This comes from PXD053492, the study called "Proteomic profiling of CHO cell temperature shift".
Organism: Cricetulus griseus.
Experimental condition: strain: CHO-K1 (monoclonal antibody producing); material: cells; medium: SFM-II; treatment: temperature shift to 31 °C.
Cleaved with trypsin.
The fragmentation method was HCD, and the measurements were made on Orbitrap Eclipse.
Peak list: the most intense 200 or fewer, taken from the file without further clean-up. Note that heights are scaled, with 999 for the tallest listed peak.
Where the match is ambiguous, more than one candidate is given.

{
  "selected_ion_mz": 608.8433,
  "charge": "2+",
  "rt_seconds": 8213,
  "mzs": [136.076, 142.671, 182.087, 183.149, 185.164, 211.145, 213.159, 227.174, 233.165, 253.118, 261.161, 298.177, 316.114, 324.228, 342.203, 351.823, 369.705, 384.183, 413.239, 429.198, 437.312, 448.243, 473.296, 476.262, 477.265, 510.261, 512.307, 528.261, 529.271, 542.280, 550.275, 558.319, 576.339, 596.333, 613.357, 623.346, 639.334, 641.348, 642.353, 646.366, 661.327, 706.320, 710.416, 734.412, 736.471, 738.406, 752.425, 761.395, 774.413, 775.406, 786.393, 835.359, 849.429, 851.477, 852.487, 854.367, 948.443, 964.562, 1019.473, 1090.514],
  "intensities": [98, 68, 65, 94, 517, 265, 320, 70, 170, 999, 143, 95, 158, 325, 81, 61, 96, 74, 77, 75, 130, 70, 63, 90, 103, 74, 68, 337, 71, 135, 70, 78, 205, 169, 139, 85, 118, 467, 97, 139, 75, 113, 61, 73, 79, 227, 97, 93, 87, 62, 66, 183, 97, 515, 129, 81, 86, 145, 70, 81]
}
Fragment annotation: 253.118 [y2 +FS], 576.339 [y5 +PLL], 213.159 [b2 +LV], 413.239 [b4 +AE], 528.261 [b5 +D], 641.348 [b6 +I], 738.406 [b7 +P], 851.477 [b8 +L], 964.562 [b9 +L], 558.319 [y5-H2O], 510.261 [b5-H2O], 623.346 [b6-H2O], 185.164 [a2], 613.357 [a6], 183.149 [int(IP-CO)], 211.145 [int(IP)], 227.174 [int(LL)], 233.165 [int(LF-CO)], 261.161 [int(LF)], 316.114 [int(AED)], 324.228 [int(IPL)], 429.198 [int(AEDI)], 437.312 [int(IPLL)], 642.353 [b6 isotope], 852.487 [b8 isotope]
Leading candidate: LVAEDIPLLFS
Est. probability: 0.99
PTMs: none; Formula: C58H93N11O17; Monoisotopic mass: 1215.6751 Da; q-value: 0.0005; Observed mass: 1215.672 Da; Termini: one end was not made by the enzyme; Order not shown by the fragments: L1-V2, A3-E4, F10-S11